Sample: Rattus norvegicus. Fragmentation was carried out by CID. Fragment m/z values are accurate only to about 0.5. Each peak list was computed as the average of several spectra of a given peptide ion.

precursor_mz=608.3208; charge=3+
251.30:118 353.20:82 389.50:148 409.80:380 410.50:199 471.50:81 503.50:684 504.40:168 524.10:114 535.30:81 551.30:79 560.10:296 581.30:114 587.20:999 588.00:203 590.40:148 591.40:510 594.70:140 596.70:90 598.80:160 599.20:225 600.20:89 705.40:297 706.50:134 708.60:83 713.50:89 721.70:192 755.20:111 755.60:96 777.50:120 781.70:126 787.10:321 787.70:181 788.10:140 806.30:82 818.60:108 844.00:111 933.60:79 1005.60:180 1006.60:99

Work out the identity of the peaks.
705.40 (y6) | 818.60 (y7 +I) | 409.80 (y7++) | 933.60 (y8 +D) | 524.10 (y9++ +L) | 713.50 (y12++ +HLE) | 787.10 (y13++ +M(ox)) | 251.30 (b2 +HL) | 535.30 (b4 +M(ox)H) | 777.50 (b6 +LE) | 389.50 (b6++) | 1005.60 (b8 +LD) | 560.10 (b9++ +I) | 503.50 (y4 or b8++) | 706.50 (y6 iso1) | 1006.60 (b8 iso1)

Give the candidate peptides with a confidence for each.
HLM(ox)HLELDISDSKIR
Confidence: 99%

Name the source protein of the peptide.
NADPH--cytochrome P450 reductase (Por, P00388), residues 299 to 313.

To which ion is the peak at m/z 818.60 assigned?
The peak at m/z 818.60 is y7: the last 7 residues (ISDSKIR), charge 1+.

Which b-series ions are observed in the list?
b2, b4, b6, b8 and b9.